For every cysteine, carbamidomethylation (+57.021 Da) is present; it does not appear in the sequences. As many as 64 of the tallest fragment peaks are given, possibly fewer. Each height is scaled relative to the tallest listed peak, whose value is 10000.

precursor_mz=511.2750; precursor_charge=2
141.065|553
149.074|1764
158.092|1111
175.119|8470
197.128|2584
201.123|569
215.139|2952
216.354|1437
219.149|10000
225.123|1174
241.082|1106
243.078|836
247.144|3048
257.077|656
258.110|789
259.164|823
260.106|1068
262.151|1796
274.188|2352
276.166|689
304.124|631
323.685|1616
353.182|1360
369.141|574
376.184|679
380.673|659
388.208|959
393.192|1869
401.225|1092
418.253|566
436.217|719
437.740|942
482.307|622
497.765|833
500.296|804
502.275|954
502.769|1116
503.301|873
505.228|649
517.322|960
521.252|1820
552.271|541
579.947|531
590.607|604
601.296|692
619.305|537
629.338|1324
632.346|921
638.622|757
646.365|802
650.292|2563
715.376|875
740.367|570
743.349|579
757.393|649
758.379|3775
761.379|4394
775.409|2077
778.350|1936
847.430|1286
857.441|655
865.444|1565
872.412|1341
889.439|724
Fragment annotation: 175.12: y1, 418.25: y3, 517.32: y4, 259.16: y4^2, 646.37: y5, 323.69: y5^2, 775.41: y6, 388.21: y6^2, 437.74: y7^2, 247.14: b2, 376.18: b3, 505.23: b4, 847.43: b7, 158.09: y1-17, 401.23: y3-17, 500.30: y4-17, 629.34: y5-17, 757.39: y6-18, 758.38: y6-17, 857.44: y7-17, 219.15: a2, 502.28: p-18^2
Candidates, best first:
#1 FVEEVSRR: 99%
Chemical formula: C44H72N14O14
Mass error: +0.2 ppm
Intensity explained: 46%
Cleavages seen: 6 of 7
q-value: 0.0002
Protein: Collagen alpha-2(VI) chain (COL6A2, A0AAA9TXG2)
Location: 863-870
Taxon: Bos taurus
Order not fixed by the main ion series: S6-R7

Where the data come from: The sample originates from Bos taurus. The sample: material: anterior pituitary; time: 21 weeks of age. Enzyme: trypsin. MS2 spectra: HCD, acquired on Q Exactive HF.